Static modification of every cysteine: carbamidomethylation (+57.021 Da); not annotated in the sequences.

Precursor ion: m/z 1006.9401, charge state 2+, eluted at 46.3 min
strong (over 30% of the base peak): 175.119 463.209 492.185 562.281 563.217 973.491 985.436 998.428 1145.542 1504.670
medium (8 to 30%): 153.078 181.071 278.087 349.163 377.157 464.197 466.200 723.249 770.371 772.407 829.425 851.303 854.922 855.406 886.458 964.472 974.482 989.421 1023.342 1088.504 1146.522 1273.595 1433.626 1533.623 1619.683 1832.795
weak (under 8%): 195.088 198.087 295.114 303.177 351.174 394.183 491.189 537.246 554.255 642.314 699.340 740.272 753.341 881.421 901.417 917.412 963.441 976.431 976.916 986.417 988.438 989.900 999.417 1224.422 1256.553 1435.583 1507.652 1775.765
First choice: (carb)-HGGVDACQGDSGGPIVCQR [90%]
Modified residues: carbamylation on the N-terminus; Formula: C78H125N29O30S2; Calculated mass: 2011.8589 Da; Precursor mass error: +3.4 ppm; Matched intensity: 53%; Cleavages seen: 17 of 18; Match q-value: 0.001; Protein: Peptidase S1 domain-containing protein (NEMVEDRAFT_v1g124911, A7SNJ9); Protein positions: 177-195; Stretches of unproven order: P14-I15
Fragment assignments: {"175.119": "y1", "303.177": "y2", "463.209": "y3", "562.281": "y4", "772.407": "y6", "829.425": "y7", "886.458": "y8", "973.491": "y9", "1088.504": "y10", "1145.542": "y11", "1273.595": "y12", "1433.626": "y13", "1504.670": "y14", "1619.683": "y15", "1775.765": "y17", "1832.795": "y18", "181.071": "b1", "295.114": "b3", "394.183": "b4", "740.272": "b7", "1256.553": "y12-NH3", "851.303": "b8-NH3", "1023.342": "b10-NH3", "1224.422": "b13-NH3", "1533.623": "b16-NH3", "153.078": "a1", "998.428": "p-NH3²⁺"}

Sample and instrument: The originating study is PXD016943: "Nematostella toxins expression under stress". This one is from Nematostella vectensis. Cleaved with trypsin. Which instrument and fragmentation? Q Exactive and HCD.